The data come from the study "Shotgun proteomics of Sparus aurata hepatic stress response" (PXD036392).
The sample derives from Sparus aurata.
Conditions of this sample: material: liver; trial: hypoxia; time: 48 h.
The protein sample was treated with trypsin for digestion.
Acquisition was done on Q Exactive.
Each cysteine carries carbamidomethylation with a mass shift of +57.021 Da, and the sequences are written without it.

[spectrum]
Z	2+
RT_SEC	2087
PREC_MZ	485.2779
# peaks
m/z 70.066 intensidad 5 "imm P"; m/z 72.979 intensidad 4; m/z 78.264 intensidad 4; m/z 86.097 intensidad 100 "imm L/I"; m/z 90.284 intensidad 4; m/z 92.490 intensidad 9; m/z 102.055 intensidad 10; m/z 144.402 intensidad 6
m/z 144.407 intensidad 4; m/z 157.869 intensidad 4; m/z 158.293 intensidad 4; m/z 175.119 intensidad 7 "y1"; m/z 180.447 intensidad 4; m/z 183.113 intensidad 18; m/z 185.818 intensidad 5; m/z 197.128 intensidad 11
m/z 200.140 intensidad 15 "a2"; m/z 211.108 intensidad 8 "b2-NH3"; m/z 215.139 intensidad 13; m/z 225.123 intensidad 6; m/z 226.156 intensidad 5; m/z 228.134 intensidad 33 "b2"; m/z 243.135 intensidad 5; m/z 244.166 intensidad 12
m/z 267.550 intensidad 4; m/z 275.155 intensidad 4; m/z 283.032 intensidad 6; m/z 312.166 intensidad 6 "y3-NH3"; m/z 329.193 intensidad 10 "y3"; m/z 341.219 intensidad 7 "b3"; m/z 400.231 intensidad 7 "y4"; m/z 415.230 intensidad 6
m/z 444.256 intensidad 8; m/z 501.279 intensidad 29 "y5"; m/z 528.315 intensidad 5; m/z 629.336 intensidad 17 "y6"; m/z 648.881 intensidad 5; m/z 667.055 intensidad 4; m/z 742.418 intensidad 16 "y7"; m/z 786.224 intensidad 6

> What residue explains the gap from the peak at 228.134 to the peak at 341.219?
The gap comes to 113.085. The residue that fits is leucine or isoleucine (L/I), residue mass 113.084.

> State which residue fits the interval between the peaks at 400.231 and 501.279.
For a gap of 101.048, the match is threonine (T), with residue mass 101.048.

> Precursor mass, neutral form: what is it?
Neutral mass = 2 × (m/z − 1.00728) = 968.541 Da.

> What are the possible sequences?
LNLQTAGPR (99%)

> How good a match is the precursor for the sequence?
m/z calculated: 485.2774. Resulting error: +0.9 ppm.